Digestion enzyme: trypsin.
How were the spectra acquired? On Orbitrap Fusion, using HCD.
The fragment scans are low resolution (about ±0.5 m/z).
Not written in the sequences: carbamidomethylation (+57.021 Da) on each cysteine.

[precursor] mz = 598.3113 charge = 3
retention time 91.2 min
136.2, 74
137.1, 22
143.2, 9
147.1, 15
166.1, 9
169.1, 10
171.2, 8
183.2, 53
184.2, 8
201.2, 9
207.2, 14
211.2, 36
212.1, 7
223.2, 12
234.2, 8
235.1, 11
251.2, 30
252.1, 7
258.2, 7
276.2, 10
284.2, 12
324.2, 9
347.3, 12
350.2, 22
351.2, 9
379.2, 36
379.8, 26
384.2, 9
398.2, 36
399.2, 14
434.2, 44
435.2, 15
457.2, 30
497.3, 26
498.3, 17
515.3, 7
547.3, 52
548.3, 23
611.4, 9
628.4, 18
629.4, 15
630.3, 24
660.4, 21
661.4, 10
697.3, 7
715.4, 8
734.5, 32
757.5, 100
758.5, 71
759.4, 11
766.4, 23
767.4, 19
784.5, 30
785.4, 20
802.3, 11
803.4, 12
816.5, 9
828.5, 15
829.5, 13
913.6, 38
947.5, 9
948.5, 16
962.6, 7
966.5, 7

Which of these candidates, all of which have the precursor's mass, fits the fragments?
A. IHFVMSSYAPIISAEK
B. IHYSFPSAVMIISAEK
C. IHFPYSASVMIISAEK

Answer: A
The matched b and y ions number 16 for A, 10 for B and 10 for C.

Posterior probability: 0.99
Assigned peaks: 147.1 = y1 +K, 276.2 = y2 +E, 347.3 = y3 +A, 434.2 = y4 +S, 547.3 = y5 +I, 660.4 = y6 +I, 757.5 = y7 +P, 379.2 = y7²⁺, 828.5 = y8 +A, 251.2 = b2 +IH, 398.2 = b3 +F, 497.3 = b4 +V, 628.4 = b5 +M, 715.4 = b6 +S, 802.3 = b7 +S, 258.2 = y2-H2O, 234.2 = b2-NH3, 697.3 = b6-H2O, 784.5 = b7-H2O, 947.5 = b8-H2O, 223.2 = a2, 136.2 = Y immonium, 399.2 = b3+i, 435.2 = y4+i, 548.3 = y5+i, 661.4 = y6+i, 785.4 = b7-H2O+i